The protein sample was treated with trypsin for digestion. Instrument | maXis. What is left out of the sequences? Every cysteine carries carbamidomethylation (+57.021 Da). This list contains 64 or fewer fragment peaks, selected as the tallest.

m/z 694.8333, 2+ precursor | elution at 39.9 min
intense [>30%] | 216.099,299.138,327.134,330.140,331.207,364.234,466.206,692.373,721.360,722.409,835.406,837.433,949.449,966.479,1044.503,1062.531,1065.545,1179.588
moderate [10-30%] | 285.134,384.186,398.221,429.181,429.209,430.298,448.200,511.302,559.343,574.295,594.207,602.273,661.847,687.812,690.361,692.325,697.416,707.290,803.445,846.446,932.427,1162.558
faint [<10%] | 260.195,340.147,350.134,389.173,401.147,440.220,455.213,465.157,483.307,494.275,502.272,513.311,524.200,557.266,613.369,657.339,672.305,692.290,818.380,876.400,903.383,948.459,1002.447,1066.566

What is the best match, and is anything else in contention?
YYLNNFQDGVR
Assignment confidence: almost certain

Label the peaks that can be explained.
331.207 y3
574.295 y5
721.360 y6
835.406 y7
949.449 y8
1062.531 y9
327.134 b2
440.220 b3
429.209 y4-NH3
557.266 y5-NH3
818.380 y7-NH3
932.427 y8-NH3
299.138 a2

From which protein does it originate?
Phosphoinositide phosphatase SAC8 (SAC8, Q96328), residues 485 to 495 (shared; other genes: 3).

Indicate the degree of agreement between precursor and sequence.
0.0 ppm, based on a calculated m/z of 694.8333.

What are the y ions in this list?
y3, y5, y6, y7, y8 and y9.

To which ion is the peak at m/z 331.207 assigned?
The m/z 331.207 peak is y3, meaning the last 3 residues (GVR), charge 1+.